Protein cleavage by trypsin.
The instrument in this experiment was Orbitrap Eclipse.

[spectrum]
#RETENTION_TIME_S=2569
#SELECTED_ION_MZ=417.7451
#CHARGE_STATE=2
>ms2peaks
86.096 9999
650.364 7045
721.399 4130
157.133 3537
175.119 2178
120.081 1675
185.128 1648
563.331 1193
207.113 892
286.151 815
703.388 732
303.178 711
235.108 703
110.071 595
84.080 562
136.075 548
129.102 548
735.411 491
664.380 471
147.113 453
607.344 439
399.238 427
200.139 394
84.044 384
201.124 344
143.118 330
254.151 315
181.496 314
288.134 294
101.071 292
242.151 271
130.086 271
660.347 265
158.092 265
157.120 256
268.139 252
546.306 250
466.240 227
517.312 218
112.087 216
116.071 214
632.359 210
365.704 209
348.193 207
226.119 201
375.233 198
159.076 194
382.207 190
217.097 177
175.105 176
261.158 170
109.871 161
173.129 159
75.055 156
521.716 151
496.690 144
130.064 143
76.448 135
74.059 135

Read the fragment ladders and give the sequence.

The precursor at m/z 417.7451 with charge 2+ has a neutral mass of 833.476 Da.

y ladder (C-terminus first), start = water + proton (19.018):
y1 175.119: +156.101 = R
y2 303.178: +128.059 = Q
y4 563.331: +260.153 = perhaps F + L/I (order unknown)
y5 650.364: +87.033 = S
y6 721.399: +71.035 = A
How far from the last y ion to MH+? 113.08 = L/I

Result: LAS[gap 260.153]QR, incomplete where a mass is shown. L = Leu or Ile.

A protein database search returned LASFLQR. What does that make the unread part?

FL weighs 260.152, for the gap of 260.153.
The whole peptide comes to 833.476 Da, against 833.476 measured.

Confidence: fairly high
Competing matches: LASLFQR, very low
Fragment matches (first sequence):
ion	m/z
immonium L/I	86.096
y5	650.364
y6	721.399
a2	157.133
y1	175.119
immonium F	120.081
b2	185.128
y4	563.331
int SF-28	207.113
y2-17	286.151
y6-18	703.388
y2	303.178
int SF	235.108
y3-17	399.238
immonium Q-17	84.044
b3-18	254.151
immonium Q	101.071
int LQ	242.151
y1-17	158.092
y4-17	546.306
immonium R-17	112.087
int SFL	348.193
int AS	159.076
int SF-18	217.097
int FL	261.158